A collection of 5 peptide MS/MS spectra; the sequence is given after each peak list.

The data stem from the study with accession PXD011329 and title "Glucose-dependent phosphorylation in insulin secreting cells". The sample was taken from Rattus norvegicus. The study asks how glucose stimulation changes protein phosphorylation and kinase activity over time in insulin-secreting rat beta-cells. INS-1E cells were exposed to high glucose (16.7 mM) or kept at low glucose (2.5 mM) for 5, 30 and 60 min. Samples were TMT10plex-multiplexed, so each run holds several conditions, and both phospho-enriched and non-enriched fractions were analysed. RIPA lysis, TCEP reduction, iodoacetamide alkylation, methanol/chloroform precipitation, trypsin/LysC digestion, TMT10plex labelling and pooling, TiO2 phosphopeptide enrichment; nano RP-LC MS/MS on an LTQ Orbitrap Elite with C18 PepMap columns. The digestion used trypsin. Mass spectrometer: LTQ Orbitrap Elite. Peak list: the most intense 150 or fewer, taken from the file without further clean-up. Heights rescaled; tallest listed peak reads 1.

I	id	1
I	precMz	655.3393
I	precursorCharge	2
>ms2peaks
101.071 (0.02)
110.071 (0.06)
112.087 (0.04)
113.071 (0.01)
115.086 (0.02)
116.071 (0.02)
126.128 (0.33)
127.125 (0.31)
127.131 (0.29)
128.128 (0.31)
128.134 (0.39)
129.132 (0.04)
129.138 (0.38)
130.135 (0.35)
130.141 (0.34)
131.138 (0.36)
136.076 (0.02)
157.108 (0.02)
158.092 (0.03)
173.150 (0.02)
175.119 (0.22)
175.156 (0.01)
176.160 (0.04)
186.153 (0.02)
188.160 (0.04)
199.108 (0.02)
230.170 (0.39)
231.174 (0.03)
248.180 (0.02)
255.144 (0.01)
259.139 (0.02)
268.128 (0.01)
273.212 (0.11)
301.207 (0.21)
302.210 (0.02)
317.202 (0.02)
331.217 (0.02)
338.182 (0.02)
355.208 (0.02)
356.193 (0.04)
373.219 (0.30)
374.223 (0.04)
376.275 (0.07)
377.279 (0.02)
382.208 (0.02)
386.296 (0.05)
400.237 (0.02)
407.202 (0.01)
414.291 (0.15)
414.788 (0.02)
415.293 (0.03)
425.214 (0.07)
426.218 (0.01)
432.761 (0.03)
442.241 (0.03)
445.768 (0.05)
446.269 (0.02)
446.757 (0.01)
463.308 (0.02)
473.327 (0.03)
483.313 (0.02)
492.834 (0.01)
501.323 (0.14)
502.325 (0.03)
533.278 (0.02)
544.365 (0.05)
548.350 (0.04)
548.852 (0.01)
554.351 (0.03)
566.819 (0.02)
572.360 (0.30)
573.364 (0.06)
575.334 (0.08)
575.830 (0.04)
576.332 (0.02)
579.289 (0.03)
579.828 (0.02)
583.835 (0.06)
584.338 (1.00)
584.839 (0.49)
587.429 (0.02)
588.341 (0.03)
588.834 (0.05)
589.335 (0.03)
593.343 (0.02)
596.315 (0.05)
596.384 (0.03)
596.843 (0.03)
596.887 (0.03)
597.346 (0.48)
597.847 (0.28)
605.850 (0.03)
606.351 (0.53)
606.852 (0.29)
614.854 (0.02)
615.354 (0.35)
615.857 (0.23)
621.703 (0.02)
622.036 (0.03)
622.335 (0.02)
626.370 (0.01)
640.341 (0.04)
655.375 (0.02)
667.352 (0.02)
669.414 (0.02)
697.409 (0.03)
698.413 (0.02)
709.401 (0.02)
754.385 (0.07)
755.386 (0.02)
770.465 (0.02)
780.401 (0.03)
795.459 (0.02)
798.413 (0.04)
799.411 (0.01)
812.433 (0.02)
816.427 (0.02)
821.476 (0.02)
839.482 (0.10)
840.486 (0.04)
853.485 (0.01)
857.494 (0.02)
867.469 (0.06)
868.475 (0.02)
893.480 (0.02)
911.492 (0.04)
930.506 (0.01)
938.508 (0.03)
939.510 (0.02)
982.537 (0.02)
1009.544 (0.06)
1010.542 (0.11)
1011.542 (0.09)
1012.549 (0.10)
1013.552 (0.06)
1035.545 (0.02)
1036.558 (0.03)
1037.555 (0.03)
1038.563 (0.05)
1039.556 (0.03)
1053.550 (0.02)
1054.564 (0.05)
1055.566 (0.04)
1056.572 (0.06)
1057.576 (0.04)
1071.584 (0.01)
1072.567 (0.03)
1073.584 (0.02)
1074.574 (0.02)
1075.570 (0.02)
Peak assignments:
- 175.119: y1 +R
- 373.219: y3 +PT
- 301.207: b1 +[TMT6plex]-A
- 414.291: b2 +I
- 501.323: b3 +S
- 572.360: b4 +A
- 669.414: b5 +P
- 770.465: b6 +T
- 157.108: y1-H2O
- 158.092: y1-NH3
- 259.139: y2-NH3
- 355.208: y3-H2O
- 356.193: y3-NH3
- 442.241: y4-H3PO4
- 640.341: y6-H3PO4
- 798.413: y8-H3PO4
- 911.492: y9-H3PO4
- 483.313: b3-H2O
- 554.351: b4-H2O
- 839.482: b7-H3PO4
- 273.212: a1
- 386.296: a2
- 473.327: a3
- 544.365: a4
- 606.351: precursor-H3PO4^2
- 112.087: Imm-R-NH3
- 230.170: whole tag
- 126.128: reporter ion
- 127.125: reporter ion
- 127.131: reporter ion
- 128.128: reporter ion
- 128.134: reporter ion
- 129.132: reporter ion
- 129.138: reporter ion
- 130.135: reporter ion
- 130.141: reporter ion
- 131.138: reporter ion
- 231.174: whole tag+i
- 302.210: b1+i
- 374.223: y3+i
- 415.293: b2+i
- 502.325: b3+i
- 573.364: b4+i
- 606.852: precursor-H3PO4^2+i
- 799.411: y8-H3PO4+i
- 840.486: b7-H3PO4+i
Proposed peptide: [TMT6plex]-AISAPTS[Phospho]PTR
Est. probability: 0.98

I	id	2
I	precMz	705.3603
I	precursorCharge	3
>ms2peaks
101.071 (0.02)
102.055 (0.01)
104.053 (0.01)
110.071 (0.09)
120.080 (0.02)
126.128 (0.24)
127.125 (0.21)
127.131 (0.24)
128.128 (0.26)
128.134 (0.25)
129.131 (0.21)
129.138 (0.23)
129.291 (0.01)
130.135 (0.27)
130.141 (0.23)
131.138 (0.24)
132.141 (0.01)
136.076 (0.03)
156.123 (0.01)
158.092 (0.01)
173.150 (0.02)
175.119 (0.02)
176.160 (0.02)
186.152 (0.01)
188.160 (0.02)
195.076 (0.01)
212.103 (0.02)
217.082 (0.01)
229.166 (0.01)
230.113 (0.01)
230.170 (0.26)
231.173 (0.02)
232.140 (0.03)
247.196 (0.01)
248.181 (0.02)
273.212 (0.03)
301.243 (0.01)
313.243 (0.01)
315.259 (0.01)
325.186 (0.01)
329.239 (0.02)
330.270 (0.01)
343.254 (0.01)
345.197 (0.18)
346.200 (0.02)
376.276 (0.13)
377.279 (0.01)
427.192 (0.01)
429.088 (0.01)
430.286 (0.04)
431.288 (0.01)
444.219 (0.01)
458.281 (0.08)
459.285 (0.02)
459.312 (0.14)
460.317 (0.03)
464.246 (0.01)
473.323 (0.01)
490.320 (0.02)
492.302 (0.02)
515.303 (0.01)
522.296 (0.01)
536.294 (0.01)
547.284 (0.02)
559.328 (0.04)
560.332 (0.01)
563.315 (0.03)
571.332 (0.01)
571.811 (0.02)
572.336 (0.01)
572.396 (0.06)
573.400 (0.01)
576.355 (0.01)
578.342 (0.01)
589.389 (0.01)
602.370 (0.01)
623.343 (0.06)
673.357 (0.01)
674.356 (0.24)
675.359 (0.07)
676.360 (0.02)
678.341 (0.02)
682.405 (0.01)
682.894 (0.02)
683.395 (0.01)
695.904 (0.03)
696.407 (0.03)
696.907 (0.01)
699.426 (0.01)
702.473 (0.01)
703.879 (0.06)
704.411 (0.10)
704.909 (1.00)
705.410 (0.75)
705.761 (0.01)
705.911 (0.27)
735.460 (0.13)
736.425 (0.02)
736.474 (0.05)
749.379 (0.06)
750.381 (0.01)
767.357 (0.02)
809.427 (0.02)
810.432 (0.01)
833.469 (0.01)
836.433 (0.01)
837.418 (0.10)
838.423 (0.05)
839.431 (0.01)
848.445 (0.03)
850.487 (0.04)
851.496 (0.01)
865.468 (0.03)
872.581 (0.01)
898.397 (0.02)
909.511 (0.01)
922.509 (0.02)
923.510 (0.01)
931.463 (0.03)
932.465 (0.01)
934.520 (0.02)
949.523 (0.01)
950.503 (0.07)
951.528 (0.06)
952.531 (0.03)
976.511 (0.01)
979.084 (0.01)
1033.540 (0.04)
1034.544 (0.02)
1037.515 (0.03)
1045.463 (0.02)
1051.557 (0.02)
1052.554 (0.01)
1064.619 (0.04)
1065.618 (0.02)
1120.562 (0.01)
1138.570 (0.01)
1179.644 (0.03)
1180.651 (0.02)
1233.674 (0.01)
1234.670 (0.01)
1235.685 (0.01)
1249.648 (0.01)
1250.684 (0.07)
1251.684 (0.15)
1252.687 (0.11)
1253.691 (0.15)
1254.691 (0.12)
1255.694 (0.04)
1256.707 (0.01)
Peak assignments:
- 175.119: y1 +R
- 464.246: y4 +TTS
- 563.315: y5 +V
- 678.341: y6 +D
- 749.379: y7 +A
- 848.445: y8 +V
- 976.511: y9 +Q
- 329.239: b1 +[TMT6plex]-V
- 492.302: b2 +Y
- 623.343: b3 +M
- 736.425: b4 +L
- 865.468: b5 +E
- 1037.515: b7 +GD
- 1138.570: b8 +T
- 158.092: y1-NH3
- 1120.562: b8-H2O
- 301.243: a1
- 101.071: Imm-Q
- 102.055: Imm-E
- 104.053: Imm-M
- 136.076: Imm-Y
- 230.170: whole tag
- 126.128: reporter ion
- 127.125: reporter ion
- 127.131: reporter ion
- 128.128: reporter ion
- 128.134: reporter ion
- 129.131: reporter ion
- 129.138: reporter ion
- 130.135: reporter ion
- 130.141: reporter ion
- 131.138: reporter ion
- 132.141: reporter ion+i
- 231.173: whole tag+i
- 750.381: y7+i
Proposed peptide: [TMT6plex]-VYMLEGDTQVADVTTSR
Est. probability: 0.90

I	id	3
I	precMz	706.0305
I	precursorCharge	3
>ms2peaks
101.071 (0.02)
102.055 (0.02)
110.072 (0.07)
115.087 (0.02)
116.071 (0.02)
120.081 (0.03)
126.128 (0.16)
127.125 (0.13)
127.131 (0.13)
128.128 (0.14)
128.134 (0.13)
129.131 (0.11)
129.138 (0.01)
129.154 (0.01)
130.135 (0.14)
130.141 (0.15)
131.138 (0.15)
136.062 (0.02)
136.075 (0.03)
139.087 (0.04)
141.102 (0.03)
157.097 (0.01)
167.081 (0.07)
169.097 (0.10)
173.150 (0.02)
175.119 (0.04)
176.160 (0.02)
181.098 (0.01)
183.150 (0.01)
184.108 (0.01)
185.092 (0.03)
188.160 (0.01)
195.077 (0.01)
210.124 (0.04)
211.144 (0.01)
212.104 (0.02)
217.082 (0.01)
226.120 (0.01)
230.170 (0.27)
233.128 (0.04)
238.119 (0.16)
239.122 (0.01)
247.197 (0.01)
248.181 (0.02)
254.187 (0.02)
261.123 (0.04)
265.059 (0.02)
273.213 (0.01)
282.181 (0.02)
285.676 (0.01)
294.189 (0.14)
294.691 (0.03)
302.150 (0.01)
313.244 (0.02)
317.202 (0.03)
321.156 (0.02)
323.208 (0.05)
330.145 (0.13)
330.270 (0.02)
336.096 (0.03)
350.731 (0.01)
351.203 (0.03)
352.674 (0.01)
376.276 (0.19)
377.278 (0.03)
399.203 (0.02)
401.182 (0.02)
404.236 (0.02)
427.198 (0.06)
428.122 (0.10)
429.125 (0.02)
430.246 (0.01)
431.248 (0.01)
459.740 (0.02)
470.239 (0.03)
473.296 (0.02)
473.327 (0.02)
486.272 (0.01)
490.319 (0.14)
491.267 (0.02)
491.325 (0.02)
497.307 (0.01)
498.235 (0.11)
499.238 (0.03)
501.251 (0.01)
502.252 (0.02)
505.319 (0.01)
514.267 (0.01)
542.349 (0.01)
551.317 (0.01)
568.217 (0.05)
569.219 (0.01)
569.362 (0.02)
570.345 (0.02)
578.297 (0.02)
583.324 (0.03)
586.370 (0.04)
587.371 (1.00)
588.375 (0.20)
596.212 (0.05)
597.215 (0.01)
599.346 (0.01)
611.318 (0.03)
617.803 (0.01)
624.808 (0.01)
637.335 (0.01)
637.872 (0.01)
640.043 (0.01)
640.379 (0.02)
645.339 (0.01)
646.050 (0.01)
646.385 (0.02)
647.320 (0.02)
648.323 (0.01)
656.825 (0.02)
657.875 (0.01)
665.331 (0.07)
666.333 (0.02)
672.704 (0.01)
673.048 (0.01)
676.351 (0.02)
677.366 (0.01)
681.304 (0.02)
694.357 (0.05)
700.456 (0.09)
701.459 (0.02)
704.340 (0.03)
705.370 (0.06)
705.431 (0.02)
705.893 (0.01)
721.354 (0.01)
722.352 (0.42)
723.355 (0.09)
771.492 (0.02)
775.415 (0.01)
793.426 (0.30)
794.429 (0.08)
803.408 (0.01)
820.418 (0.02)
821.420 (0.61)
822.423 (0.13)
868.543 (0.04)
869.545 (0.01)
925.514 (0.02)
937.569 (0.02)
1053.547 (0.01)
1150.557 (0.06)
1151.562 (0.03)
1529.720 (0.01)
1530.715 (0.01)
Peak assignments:
- 376.276: y1 +K[TMT6plex]
- 490.319: y2 +N
- 587.371: y3 +P
- 294.189: y3^2
- 700.456: y4 +I
- 350.731: y4^2
- 771.492: y5 +A
- 868.543: y6 +P
- 317.202: b1 +[TMT6plex]-S
- 404.236: b2 +S
- 491.267: b3 +S
- 578.297: b4 +S
- 665.331: b5 +S
- 722.352: b6 +G
- 821.420: b7 +V
- 1529.720: b13
- 473.296: y2-NH3
- 569.362: y3-H2O
- 570.345: y3-NH3
- 285.676: y3-NH3^2
- 937.569: y7-H3PO4
- 599.346: y9-H3PO4^2
- 647.320: b5-H2O
- 704.340: b6-H2O
- 803.408: b7-H2O
- 1150.557: b10-H3PO4
- 637.335: a5
- 694.357: a6
- 793.426: a7
- 141.102: internal PA-CO
- 157.097: internal GV
- 169.097: internal PA
- 183.150: internal IP-CO
- 184.108: internal PN-CO
- 211.144: internal IP
- 212.104: internal PN
- 233.128: internal PY-CO
- 261.123: internal PY
- 265.059: internal S[Phospho]P
- 282.181: internal PAI
- 336.096: internal S[Phospho]PA
- 428.122: internal PYS[Phospho]
- 596.212: internal PYS[Phospho]PA
- 136.075: Imm-Y
- 230.170: whole tag
- 126.128: reporter ion
- 127.125: reporter ion
- 127.131: reporter ion
- 128.128: reporter ion
- 128.134: reporter ion
- 129.131: reporter ion
- 129.138: reporter ion
- 130.135: reporter ion
- 130.141: reporter ion
- 131.138: reporter ion
- 294.691: y3^2+i
- 377.278: y1+i
- 429.125: internal PYS[Phospho]+i
- 491.325: y2+i
- 588.375: y3+i
- 597.215: internal PYS[Phospho]PA+i
- 648.323: b5-H2O+i
- 666.333: b5+i
- 701.459: y4+i
- 723.355: b6+i
- 794.429: a7+i
- 822.423: b7+i
- 869.545: y6+i
- 1151.562: b10-H3PO4+i
- 1530.715: b13+i
Proposed peptide: [TMT6plex]-SSSSSGVPYS[Phospho]PAIPNK[TMT6plex]
Est. probability: 0.99

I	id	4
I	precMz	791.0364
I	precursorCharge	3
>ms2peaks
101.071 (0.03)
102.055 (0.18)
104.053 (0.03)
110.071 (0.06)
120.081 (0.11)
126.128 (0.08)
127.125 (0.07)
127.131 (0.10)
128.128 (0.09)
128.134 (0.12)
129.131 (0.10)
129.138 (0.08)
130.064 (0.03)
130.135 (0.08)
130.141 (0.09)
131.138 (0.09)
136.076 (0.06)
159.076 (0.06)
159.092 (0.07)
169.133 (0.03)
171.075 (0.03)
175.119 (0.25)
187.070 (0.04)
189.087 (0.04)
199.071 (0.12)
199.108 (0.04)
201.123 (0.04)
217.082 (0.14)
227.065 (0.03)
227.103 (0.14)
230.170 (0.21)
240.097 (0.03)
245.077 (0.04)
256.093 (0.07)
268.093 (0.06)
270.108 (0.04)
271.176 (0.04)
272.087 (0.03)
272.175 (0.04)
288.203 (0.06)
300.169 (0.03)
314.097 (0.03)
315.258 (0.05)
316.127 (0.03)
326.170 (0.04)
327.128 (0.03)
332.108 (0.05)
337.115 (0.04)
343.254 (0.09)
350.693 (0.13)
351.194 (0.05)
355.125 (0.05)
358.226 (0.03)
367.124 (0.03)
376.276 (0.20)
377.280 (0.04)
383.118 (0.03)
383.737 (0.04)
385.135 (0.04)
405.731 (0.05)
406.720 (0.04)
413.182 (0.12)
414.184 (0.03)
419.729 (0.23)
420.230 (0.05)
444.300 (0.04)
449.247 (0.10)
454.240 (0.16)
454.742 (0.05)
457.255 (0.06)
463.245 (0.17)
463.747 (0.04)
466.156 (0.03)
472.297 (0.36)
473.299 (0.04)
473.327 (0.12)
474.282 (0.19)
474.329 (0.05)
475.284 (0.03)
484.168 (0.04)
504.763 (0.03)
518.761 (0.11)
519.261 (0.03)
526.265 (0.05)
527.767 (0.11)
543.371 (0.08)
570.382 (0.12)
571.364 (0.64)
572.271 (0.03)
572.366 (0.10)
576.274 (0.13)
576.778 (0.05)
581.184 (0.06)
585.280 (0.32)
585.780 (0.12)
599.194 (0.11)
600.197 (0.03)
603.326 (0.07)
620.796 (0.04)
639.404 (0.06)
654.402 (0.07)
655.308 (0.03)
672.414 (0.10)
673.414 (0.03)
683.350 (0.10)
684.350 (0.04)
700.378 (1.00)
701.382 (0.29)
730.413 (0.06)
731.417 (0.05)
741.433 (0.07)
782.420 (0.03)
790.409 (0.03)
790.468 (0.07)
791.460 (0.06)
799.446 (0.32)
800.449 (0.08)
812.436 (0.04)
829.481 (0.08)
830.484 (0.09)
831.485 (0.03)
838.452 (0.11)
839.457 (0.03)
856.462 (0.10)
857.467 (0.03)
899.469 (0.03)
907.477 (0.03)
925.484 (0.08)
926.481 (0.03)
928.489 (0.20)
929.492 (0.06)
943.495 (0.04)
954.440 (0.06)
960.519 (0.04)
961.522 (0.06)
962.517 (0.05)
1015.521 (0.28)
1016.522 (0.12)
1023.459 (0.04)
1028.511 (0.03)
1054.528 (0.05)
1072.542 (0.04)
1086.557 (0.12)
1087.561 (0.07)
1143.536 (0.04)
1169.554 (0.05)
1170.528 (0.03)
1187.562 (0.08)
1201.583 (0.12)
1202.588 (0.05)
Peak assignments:
- 175.119: y1 +R
- 288.203: y2 +L
- 474.282: y3 +W
- 603.326: y4 +E
- 700.378: y5 +P
- 350.693: y5^2
- 799.446: y6 +V
- 928.489: y7 +E
- 1015.521: y8 +S
- 1086.557: y9 +A
- 1201.583: y10 +D
- 343.254: b1 +[TMT6plex]-L
- 472.297: b2 +E
- 571.364: b3 +V
- 672.414: b4 +T
- 954.440: b6 +S[Phospho]D
- 271.176: y2-NH3
- 457.255: y3-NH3
- 683.350: y5-NH3
- 782.420: y6-NH3
- 654.402: b4-H2O
- 741.433: b5-H3PO4
- 856.462: b6-H3PO4
- 943.495: b7-H3PO4
- 1023.459: b7-H2O
- 1072.542: b8-H3PO4
- 1187.562: b9-H3PO4
- 315.258: a1
- 444.300: a2
- 543.371: a3
- 159.076: internal AS
- 187.070: internal DA
- 189.087: internal SE-CO
- 199.071: internal SE-H2O
- 199.108: internal PE-CO
- 201.123: internal VT
- 217.082: internal SE
- 227.065: internal ED-H2O
- 227.103: internal PE
- 245.077: internal ED
- 272.175: internal WL-CO
- 300.169: internal WL
- 314.097: internal DSE-H2O
- 316.127: internal EW
- 326.170: internal EVP
- 332.108: internal DSE
- 413.182: internal PEW
- 526.265: internal PEWL
- 102.055: Imm-E
- 159.092: Imm-W
- 230.170: whole tag
- 126.128: reporter ion
- 127.125: reporter ion
- 127.131: reporter ion
- 128.128: reporter ion
- 128.134: reporter ion
- 129.131: reporter ion
- 129.138: reporter ion
- 130.135: reporter ion
- 130.141: reporter ion
- 131.138: reporter ion
- 351.194: y5^2+i
- 414.184: internal PEW+i
- 473.299: b2+i
- 475.284: y3+i
- 572.366: b3+i
- 673.414: b4+i
- 684.350: y5-NH3+i
- 701.382: y5+i
- 800.449: y6+i
- 857.467: b6-H3PO4+i
- 929.492: y7+i
- 1016.522: y8+i
- 1087.561: y9+i
- 1202.588: y10+i
Proposed peptide: [TMT6plex]-LEVTS[Phospho]DSEDASEVPEWLR
Est. probability: 0.95

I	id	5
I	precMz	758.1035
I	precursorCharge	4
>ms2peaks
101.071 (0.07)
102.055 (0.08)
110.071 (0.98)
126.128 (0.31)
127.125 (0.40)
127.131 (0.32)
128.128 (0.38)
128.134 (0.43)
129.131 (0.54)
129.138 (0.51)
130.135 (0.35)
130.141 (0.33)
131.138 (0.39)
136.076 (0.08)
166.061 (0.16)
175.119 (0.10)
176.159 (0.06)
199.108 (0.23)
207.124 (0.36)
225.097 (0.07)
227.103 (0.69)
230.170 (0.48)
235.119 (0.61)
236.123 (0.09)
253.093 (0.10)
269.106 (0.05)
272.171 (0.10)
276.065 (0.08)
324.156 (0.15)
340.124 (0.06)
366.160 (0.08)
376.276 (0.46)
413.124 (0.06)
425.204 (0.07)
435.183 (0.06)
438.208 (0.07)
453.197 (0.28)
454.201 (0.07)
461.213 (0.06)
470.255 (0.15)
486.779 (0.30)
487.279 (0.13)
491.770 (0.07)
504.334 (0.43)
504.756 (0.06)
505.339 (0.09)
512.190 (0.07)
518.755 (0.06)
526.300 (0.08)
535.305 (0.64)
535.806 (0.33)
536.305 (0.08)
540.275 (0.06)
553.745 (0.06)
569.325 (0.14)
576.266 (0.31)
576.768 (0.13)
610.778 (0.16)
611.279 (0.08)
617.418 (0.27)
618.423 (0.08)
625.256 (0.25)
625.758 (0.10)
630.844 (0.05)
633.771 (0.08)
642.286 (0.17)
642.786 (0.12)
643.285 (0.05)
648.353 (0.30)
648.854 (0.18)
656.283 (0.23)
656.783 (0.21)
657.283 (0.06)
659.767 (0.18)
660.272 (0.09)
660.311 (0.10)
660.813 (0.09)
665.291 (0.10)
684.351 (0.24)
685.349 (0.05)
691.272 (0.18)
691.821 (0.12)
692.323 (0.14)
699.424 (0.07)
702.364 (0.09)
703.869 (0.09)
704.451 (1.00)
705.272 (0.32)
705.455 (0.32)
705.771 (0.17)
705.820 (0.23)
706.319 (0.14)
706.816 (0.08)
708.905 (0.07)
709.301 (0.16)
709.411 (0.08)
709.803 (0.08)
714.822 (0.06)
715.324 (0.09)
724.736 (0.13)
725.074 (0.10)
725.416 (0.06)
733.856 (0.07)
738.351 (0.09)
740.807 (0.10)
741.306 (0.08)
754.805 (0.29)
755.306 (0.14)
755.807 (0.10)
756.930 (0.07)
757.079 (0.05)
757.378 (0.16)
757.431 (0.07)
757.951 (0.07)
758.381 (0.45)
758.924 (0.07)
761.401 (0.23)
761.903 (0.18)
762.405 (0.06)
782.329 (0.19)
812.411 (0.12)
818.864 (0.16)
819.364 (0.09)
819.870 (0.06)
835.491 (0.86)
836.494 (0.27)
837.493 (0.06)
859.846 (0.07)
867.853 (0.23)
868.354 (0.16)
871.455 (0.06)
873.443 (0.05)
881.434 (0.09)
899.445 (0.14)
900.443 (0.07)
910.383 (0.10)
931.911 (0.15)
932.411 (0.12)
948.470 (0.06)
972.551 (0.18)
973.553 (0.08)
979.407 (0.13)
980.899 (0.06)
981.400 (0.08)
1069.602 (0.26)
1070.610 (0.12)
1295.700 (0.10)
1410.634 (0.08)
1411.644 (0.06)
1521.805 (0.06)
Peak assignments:
- 376.276: y1 +K[TMT6plex]
- 504.334: y2 +Q
- 617.418: y3 +L
- 704.451: y4 +S
- 835.491: y5 +M
- 972.551: y6 +H
- 486.779: y6^2
- 1069.602: y7 +P
- 535.305: y7^2
- 1295.700: y9 +PE
- 648.353: y9^2
- 1521.805: y11 +PE
- 761.401: y11^2
- 948.470: y14^2 +DC[Carbamidomethyl]V
- 782.329: b5
- 910.383: b6 +Q
- 625.256: b9^2 +SHD
- 705.272: b10^2 +C[Carbamidomethyl]
- 754.805: b11^2 +V
- 867.853: b13^2 +PE
- 980.899: b15^2 +PE
- 526.300: y7-H2O^2
- 703.869: y10-H2O^2
- 470.255: b3-H3PO4
- 569.325: b4-H3PO4
- 684.351: b5-H3PO4
- 812.411: b6-H3PO4
- 899.445: b7-H3PO4
- 979.407: b7-H2O
- 518.755: b8-H3PO4^2
- 576.266: b9-H3PO4^2
- 656.283: b10-H3PO4^2
- 1410.634: b11-H3PO4
- 705.820: b11-H3PO4^2
- 818.864: b13-H3PO4^2
- 931.911: b15-H3PO4^2
- 199.108: internal PE-CO
- 207.124: internal PH-CO
- 225.097: internal SH
- 227.103: internal PE
- 235.119: internal PH
- 253.093: internal HD
- 269.106: internal HM
- 276.065: internal DC[Carbamidomethyl]
- 324.156: internal PEP
- 340.124: internal SHD
- 366.160: internal PHM
- 413.124: internal HDC[Carbamidomethyl]
- 453.197: internal PEPE
- 461.213: internal PEPH
- 512.190: internal HDC[Carbamidomethyl]V
- 101.071: Imm-Q
- 102.055: Imm-E
- 110.071: Imm-H
- 230.170: whole tag
- 126.128: reporter ion
- 127.125: reporter ion
- 127.131: reporter ion
- 128.128: reporter ion
- 128.134: reporter ion
- 129.131: reporter ion
- 129.138: reporter ion
- 130.135: reporter ion
- 130.141: reporter ion
- 131.138: reporter ion
- 236.123: internal PH+i
- 454.201: internal PEPE+i
- 487.279: y6^2+i
- 505.339: y2+i
- 535.806: y7^2+i
- 536.305: y7^2+2i
- 576.768: b9-H3PO4^2+i
- 618.423: y3+i
- 625.758: b9^2+i
- 648.854: y9^2+i
- 656.783: b10-H3PO4^2+i
- 657.283: b10-H3PO4^2+2i
- 685.349: b5-H3PO4+i
- 705.455: y4+i
- 705.771: b10^2+i
- 706.319: b11-H3PO4^2+i
- 706.816: b11-H3PO4^2+2i
- 755.306: b11^2+i
- 755.807: b11^2+2i
- 761.903: y11^2+i
- 762.405: y11^2+2i
- 819.364: b13-H3PO4^2+i
- 819.870: b13-H3PO4^2+2i
- 836.494: y5+i
- 837.493: y5+2i
- 868.354: b13^2+i
- 900.443: b7-H3PO4+i
- 932.411: b15-H3PO4^2+i
- 973.553: y6+i
- 981.400: b15^2+i
- 1070.610: y7+i
- 1411.644: b11-H3PO4+i
Proposed peptide: [TMT6plex]-GNS[Phospho]VDQSHDC[Carbamidomethyl]VPEPEPHMSLQK[TMT6plex]
Est. probability: 0.99